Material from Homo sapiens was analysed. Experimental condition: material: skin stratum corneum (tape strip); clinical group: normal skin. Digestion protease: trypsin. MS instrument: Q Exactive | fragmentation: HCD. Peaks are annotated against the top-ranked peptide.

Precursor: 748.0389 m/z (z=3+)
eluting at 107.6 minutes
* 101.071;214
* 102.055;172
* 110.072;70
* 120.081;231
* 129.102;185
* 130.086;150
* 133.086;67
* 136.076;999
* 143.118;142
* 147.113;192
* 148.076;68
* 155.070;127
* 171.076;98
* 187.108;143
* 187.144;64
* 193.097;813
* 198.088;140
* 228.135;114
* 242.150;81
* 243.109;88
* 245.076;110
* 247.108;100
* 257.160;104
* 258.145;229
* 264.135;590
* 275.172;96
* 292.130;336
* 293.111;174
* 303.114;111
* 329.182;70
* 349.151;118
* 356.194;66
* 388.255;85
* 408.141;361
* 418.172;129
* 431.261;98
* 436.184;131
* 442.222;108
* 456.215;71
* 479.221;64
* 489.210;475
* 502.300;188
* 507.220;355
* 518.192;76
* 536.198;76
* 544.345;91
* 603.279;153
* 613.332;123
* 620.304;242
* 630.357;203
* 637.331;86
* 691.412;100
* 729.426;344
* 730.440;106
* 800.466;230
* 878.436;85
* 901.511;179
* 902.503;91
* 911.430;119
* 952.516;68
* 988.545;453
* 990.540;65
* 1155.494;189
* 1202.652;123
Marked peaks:
y(1) +K 147.113
y(2) +Q 275.172
y(3) +L 388.255
y(4) +N 502.300
y(5) +Q 630.357
y(6) +V 729.426
y(7) +A 800.466
y(8) +T 901.511
y(9) +S 988.545
b(2) +[+57.0215]-YA 292.130
b(3) +G 349.151
b(4) +S 436.184
b(5) +A 507.220
b(6) +L 620.304
b(8) +QY 911.430
b(10) +ED 1155.494
y(1)-H2O 129.102
y(1)-NH3 130.086
y(2)-H2O 257.160
y(2)-NH3 258.145
y(5)-NH3 613.332
b(4)-H2O 418.172
b(5)-H2O 489.210
a(1) 193.097
a(2) 264.135
int(VS) 187.108
int(VQ) 228.135
int(LQ) 242.150
int(QN) 243.109
int(ED) 245.076
int(GSAL) 329.182
int(QNL) 356.194
int(YED) 408.141
int(QYED) 536.198
imm Q 101.071
imm E 102.055
imm Y 136.076
Hits: {"[+57.0215]-YAGSALQYEDVSTAVQNLQK": "75%"}
Precursor neutral mass: 2241.095 Da